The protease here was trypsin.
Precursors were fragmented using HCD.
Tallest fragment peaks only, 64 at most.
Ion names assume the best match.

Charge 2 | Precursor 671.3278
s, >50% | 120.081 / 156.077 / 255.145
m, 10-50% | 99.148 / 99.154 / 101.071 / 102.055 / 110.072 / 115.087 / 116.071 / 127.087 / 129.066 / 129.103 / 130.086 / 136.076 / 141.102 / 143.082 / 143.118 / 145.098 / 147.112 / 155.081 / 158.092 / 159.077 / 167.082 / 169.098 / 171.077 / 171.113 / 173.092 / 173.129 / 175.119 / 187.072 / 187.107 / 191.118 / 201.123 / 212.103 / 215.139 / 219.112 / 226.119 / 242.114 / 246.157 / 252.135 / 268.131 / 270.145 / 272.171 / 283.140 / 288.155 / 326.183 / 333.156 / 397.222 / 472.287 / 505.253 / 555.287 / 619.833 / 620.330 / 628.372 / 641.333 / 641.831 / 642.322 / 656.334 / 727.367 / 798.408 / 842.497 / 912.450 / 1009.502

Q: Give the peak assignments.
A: Imm-F (120.081); y1 (156.077); b2 (219.112); a2 (191.118); Imm-H (110.072); ANP internal (283.140); y7 (656.334); y6 (555.287); y8 (727.367); b3 (333.156); y11^2 (505.253); y4 (397.222); y9 (798.408); y3 (326.183); y10 (912.450); y11 (1009.502)

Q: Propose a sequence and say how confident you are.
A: FANPNAATSAAGIH
Probability correct: 0.99